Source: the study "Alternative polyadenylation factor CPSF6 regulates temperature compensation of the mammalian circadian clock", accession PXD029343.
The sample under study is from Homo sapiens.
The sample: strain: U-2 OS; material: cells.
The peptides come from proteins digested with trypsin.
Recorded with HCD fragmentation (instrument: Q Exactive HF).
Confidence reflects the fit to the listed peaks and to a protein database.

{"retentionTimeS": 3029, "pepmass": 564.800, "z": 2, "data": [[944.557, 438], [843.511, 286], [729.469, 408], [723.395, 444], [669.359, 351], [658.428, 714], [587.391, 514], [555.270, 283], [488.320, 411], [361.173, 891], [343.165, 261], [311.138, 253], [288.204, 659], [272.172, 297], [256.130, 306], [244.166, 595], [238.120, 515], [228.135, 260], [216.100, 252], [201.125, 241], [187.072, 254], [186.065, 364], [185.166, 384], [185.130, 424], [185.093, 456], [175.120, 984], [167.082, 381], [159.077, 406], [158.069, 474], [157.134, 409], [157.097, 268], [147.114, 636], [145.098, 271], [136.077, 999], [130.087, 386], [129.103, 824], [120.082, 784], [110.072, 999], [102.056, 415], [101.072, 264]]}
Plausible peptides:
* QAQIEVVPSAS, probability 0.60
Peak identities: a1 = 101.072; immonium E = 102.056; y2-H2O = 159.077; b3-NH3 = 311.138; y4-H2O = 343.165; y4 = 361.173; b6 = 669.359